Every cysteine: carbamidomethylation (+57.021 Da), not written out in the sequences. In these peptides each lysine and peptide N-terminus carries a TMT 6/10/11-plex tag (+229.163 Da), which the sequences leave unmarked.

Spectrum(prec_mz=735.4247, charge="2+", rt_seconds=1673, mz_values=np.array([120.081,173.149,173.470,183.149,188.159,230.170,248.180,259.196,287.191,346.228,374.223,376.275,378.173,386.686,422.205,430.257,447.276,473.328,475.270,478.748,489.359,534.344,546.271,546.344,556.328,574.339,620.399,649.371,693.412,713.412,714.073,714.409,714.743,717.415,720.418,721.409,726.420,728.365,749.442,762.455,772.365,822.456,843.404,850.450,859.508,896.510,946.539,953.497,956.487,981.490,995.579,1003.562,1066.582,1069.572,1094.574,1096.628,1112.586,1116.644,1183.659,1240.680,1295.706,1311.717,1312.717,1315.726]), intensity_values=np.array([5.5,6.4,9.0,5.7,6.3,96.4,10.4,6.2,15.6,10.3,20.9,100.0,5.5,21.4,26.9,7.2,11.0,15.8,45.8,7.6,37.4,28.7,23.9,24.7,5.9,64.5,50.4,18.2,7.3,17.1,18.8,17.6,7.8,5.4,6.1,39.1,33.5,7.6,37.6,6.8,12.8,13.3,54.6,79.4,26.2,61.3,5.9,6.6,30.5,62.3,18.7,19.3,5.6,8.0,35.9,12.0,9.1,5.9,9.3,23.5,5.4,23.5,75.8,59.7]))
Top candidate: GSTVFEMIK
Estimated confidence: 99%
Precursor error: -1.1 ppm; Share of listed intensity explained: 59%; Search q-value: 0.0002; Protein match: UDP-glucose 4-epimerase (CTHT_0037640, G0S804); Residues: 287-295
Ion assignments: 376.28 y1, 489.36 y2, 620.40 y3, 749.44 y4, 896.51 y5, 995.58 y6, 1096.63 y7, 1183.66 y8, 287.19 b1, 374.22 b2, 475.27 b3, 574.34 b4, 721.41 b5, 850.45 b6, 981.49 b7, 1094.57 b8, 556.33 b4-H2O, 259.20 a1, 346.23 a2, 447.28 a3, 546.34 a4, 693.41 a5, 822.46 a6, 953.50 a7, 1066.58 a8, 726.42 precursor-H2O++, 120.08 F immonium, 230.17 cleaved tag

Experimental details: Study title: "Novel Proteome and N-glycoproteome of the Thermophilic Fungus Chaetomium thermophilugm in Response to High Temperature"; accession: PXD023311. Origin (species): Thermochaetoides thermophila. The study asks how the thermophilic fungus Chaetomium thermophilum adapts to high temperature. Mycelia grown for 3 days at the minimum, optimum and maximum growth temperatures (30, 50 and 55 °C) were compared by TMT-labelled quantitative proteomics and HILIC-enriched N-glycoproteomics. The sample: strain: CGMCC 3.17990; material: mycelium; medium: CCM medium; time: 3 days growth; temperature: 30, 50 and 55 °C mixed in one TMT set; fraction: 14. enzyme=trypsin. Precursors were fragmented using HCD; instrument: Q Exactive Plus.